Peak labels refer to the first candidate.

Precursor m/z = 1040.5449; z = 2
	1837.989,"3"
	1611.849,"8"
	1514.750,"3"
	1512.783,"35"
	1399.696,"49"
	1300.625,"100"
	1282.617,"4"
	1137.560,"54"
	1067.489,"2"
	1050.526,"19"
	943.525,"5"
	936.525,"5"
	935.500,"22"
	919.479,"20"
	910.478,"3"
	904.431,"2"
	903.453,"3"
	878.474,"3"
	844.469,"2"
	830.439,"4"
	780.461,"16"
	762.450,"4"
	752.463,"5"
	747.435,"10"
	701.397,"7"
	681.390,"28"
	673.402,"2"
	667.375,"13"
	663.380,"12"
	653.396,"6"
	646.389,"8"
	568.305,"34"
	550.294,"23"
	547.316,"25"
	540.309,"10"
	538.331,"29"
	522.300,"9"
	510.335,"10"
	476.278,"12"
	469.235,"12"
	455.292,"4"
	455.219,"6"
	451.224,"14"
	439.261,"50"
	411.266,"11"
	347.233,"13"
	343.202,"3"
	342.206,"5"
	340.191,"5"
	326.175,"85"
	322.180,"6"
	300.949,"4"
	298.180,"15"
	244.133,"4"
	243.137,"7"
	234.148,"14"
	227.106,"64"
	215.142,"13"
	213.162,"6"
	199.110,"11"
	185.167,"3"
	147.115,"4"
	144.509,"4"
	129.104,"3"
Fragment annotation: 147.115 [y1 +K], 234.148 [y2 +S], 347.233 [y3 +L], 476.278 [y4 +E], 547.316 [y5 +A], 646.389 [y6 +V], 747.435 [y7 +T], 878.474 [y8 +M], 935.500 [y9 +G], 1050.526 [y10 +D], 1137.560 [y11 +S], 1300.625 [y12 +Y], 1399.696 [y13 +V], 1512.783 [y14 +L], 1611.849 [y15 +V], 919.479 [y17++ +PE], 243.137 [b2 +EL], 340.191 [b3 +P], 469.235 [b4 +E], 568.305 [b5 +V], 681.390 [b6 +L], 780.461 [b7 +V], 943.525 [b8 +Y], 129.104 [y1-H2O], 1282.617 [y12-H2O], 910.478 [y17-H2O++], 322.180 [b3-H2O], 451.224 [b4-H2O], 550.294 [b5-H2O], 663.380 [b6-H2O], 762.450 [b7-H2O], 215.142 [a2], 540.309 [a5], 653.396 [a6], 752.463 [a7], 185.167 [VL-CO internal], 199.110 [PE-CO internal], 213.162 [VL internal], 227.106 [PE internal], 326.175 [PEV internal], 342.206 [EVL internal], 439.261 [LPEV internal], 538.331 [PEVLV internal], 701.397 [PEVLVY internal]
Best candidate: ELPEVLVYSDGMTVAELSK
Assignment confidence: firm, 99%
Mods: none
Molecular formula: C92H150N20O32S
Monoisotopic mass: 2079.0446 Da
Explained intensity: 89%
Measured neutral mass: 2079.075 Da
Order not shown by the fragments: E1-L2

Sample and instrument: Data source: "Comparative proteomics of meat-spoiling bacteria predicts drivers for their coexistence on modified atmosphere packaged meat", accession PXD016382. Recorded for this sample: material: bacterial cells; medium: meat simulation medium; time: exponential growth phase. Proteolysis was carried out with trypsin. These are HCD spectra acquired on Q Exactive HF-X.